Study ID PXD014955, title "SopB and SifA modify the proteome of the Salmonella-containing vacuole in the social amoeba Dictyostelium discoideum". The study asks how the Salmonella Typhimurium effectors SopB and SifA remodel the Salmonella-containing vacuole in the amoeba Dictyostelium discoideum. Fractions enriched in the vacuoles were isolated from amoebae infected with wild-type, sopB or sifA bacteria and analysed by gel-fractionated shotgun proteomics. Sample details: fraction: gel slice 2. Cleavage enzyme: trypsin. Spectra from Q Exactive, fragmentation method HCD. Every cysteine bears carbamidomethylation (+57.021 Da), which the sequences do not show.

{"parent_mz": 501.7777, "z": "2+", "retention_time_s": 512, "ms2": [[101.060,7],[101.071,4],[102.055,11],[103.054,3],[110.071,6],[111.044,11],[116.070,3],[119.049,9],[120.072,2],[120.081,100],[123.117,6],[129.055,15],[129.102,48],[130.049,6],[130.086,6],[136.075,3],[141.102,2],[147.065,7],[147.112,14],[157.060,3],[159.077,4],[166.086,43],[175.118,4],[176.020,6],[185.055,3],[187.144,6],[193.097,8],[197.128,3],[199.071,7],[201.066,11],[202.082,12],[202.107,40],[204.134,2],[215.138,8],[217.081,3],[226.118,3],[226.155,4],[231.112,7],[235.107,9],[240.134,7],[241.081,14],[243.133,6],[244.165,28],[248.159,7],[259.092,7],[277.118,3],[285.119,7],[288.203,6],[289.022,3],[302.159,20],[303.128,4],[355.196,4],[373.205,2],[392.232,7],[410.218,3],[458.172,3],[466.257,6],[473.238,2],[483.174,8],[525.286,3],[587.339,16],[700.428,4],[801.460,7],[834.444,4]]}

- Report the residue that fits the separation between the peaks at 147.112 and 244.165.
  A gap of 97.053 fits proline (P), residue mass 97.053.

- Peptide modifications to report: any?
  No modification to report.

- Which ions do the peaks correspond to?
  imm E 102.055, y1-H2O+ 129.102, y1-NH3+ 130.086, y1+ 147.112, b2-NH3+ 185.055, b2+ 202.082, y2-H2O+ 226.155, y2+ 244.165, b3-H2O+ 285.119, b3+ 303.128, y3-H2O+ 355.196, y3+ 373.205, y7-H2O++ 392.232, y5+ 587.339, y6+ 700.428, y7+ 801.460

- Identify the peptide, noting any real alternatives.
  SNTLTLEPK, firm, 99%